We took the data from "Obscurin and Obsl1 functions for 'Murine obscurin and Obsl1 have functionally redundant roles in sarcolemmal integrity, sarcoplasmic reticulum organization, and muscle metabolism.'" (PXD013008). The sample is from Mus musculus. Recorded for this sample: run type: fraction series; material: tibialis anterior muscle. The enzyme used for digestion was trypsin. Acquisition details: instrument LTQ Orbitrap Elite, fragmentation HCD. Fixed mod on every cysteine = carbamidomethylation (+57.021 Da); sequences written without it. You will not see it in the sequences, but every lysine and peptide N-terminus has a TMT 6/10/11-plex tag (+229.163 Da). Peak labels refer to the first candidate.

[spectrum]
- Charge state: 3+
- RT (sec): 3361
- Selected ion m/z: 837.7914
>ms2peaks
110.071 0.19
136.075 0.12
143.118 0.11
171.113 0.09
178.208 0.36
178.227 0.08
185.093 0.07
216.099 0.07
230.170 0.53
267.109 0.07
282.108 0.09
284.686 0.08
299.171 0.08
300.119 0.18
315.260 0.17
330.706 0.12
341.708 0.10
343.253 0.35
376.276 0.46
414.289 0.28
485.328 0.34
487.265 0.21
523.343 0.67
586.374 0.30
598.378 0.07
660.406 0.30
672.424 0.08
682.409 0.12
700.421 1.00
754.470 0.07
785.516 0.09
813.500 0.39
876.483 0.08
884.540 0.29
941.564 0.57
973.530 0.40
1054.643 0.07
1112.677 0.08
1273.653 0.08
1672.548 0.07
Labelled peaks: 110.07 = imm(H), 143.12 = internal GI-CO, 171.11 = internal GI, 185.09 = internal PS, 216.10 = internal TN, 230.17 = whole tag, 267.11 = internal EH, 282.11 = internal PSD-H2O, 299.17 = internal NLA, 300.12 = internal PSD, 315.26 = a1, 330.71 = y3^2, 343.25 = b1, 376.28 = y1, 414.29 = b2, 485.33 = b3, 487.27 = y6^2, 523.34 = y2, 586.37 = b4, 660.41 = y3, 672.42 = a5, 682.41 = b5-H2O, 700.42 = b5, 813.50 = b6, 876.48 = y5, 884.54 = b7, 941.56 = b8, 973.53 = y6, 1054.64 = b9
Putative peptide: IAATNLAGIGQPSDPSEHFK (firm, 99%)
Mods: only the fixed ones
Elemental formula: C106[13C]8H181N27[15N]2O34
Calculated monoisotopic mass: 2510.3535 Da
Source protein: Myomesin 2 (Myom2, Q14BI5)
Protein's organism: Mus musculus